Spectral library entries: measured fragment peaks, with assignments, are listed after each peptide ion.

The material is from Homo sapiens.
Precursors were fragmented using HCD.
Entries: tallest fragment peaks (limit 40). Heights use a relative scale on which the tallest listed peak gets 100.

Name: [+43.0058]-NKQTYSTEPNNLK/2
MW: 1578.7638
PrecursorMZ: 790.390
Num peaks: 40
127.087 26
129.102 9 y1-H2O
132.076 9
147.113 10 y1
200.103 29
241.129 12
243.144 10
269.125 32 b2-NH3
271.140 27
286.151 88 b2
325.151 10
342.177 25 int(NNL)
397.184 24 b3-NH3
413.215 15
414.211 35 b3
497.250 8 b4-H2O
498.228 11 b8^2
515.255 10 b4
568.306 10 y5-NH3
583.329 19
585.336 89 y5
638.809 12 y11-H2O^2
643.286 9
714.375 14 y6
729.846 9
768.884 15
810.458 26
811.459 37
815.426 23 y7
892.424 11
902.459 79 y8
1065.524 49 y9
1122.642 16
1164.651 21
1165.653 78
1166.593 100
1237.678 10
1276.609 9 y11-H2O
1277.603 20 y11-NH3
1294.630 63 y11
ID confidence: 0.99

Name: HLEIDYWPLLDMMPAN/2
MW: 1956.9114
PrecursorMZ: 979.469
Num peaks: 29
133.061 9 y1
141.103 18 int(PA-CO)
169.098 41 int(PA)
183.151 2
187.071 3 y2-NH3
194.245 2
204.099 11 y2
233.079 2
240.963 2
251.152 3 b2
279.643 3
283.142 4 y3-H2O
284.126 13 y3-NH3
301.152 100 y3
378.883 2
432.193 6 y4
439.258 11 int(PLLD)
496.776 3
570.306 3
608.306 3 b5
614.272 2
701.341 4 int(PLLDMM)
771.366 4 b6
929.454 3 a7
957.451 24 b7
1001.486 5 y9
1036.987 3
1281.681 4
1657.782 11 b13
ID confidence: 0.99

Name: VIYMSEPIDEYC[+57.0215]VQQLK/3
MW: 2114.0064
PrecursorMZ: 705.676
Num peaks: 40
147.113 25 y1
159.091 24
171.149 55
173.128 22
183.149 29 int(PI-CO)
199.144 37
201.124 16
211.144 15 int(PI)
245.076 35 int(DE)
260.197 15 y2
267.115 18
326.169 33 int(PID)
362.207 23
371.228 17 y3-NH3
378.147 19
388.254 20 y3
455.210 18 int(EPID)
498.301 18 y4-H2O
499.287 26 y4-NH3
516.313 48 y4
615.382 59 y5
652.310 16
696.842 24 y11^2
723.340 35 b6
775.413 100 y6
826.482 30
908.470 16
913.425 20
916.447 16
917.459 18
935.527 18
938.475 56 y7
951.973 26
981.476 20
1052.514 22
1067.520 28 y8
1083.528 35
1118.533 16
1182.545 61 y9
1392.683 36 y11
ID confidence: 0.99

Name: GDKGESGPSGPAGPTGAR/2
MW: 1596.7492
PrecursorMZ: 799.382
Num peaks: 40
126.055 29
129.103 99
138.055 55
168.066 16
175.119 21 y1
183.985 14
184.006 26
186.076 14
204.087 36
226.119 16 int(GPA)
283.141 22 b3-H2O
301.150 10 b3
303.178 12 y3
340.161 19 b4-H2O
358.174 21 b4
428.215 18
430.235 13
459.221 12 a5
487.214 43 b5
501.285 16 y5
556.237 10 b6-H2O
558.299 33 y6
574.246 23 b6
631.271 18 b7
713.359 41 y16^2
726.391 40 y8
729.387 18
745.404 12
773.402 11
781.375 13
783.414 46 y9
790.375 30 parent-H2O^2
870.450 13 y10
872.369 11 b10
967.497 83 y11
1024.517 80 y12
1040.474 11 b12
1111.549 100 y13
1240.585 19 y14
1297.617 65 y15
ID confidence: 0.99